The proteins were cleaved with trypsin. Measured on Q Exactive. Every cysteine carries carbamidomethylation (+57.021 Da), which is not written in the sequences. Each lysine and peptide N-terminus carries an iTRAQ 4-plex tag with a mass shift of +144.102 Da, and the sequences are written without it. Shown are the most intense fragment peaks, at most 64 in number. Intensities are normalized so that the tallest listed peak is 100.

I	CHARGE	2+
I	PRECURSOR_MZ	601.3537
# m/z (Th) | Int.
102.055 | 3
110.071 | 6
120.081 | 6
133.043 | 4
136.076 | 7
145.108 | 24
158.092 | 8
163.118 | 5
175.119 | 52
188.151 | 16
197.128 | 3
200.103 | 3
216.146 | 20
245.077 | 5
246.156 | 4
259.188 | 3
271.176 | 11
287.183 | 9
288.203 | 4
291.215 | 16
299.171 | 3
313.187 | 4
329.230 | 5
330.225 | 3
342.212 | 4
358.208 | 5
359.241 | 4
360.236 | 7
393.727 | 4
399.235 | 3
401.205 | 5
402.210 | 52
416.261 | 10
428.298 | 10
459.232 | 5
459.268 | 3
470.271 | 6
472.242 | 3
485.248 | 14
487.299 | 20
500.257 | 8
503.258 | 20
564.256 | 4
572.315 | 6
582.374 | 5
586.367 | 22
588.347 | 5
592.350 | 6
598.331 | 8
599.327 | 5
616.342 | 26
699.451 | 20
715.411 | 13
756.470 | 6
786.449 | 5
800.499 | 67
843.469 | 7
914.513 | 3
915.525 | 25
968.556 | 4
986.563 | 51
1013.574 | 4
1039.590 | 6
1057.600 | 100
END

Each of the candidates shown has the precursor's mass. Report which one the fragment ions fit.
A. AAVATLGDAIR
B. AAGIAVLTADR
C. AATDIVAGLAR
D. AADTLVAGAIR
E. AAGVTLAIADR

D, which is AADTLVAGAIR. In terms of matched b and y ions, the counts are 9 for A, 5 for B, 16 for C, 19 for D and 5 for E.

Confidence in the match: 0.99
Labelled peaks:
- 800.499: y8
- 402.210: b3
- 175.119: y1
- 986.563: y10
- 616.342: b5
- 915.525: y9
- 145.108: whole tag
- 586.367: y6
- 487.299: y5
- 216.146: b1
- 503.258: b4
- 699.451: y7
- 188.151: a1
- 485.248: b4-H2O
- 715.411: b6
- 271.176: y2-NH3
- 416.261: y4
- 287.183: b2
- 598.331: b5-H2O
- 158.092: y1-NH3
- 843.469: b8
- 592.350: precursor-H2O 2+
- 470.271: y5-NH3
- 588.347: a5
- 401.205: internal ADTL
- 786.449: b7
- 342.212: y3-NH3
- 288.203: y2
- 359.241: y3
- 313.187: internal AGAI
- 968.556: y10-H2O
- 914.513: b9
- 259.188: a2
- 399.235: y4-NH3
- 299.171: internal VAGA
- 200.103: internal AGA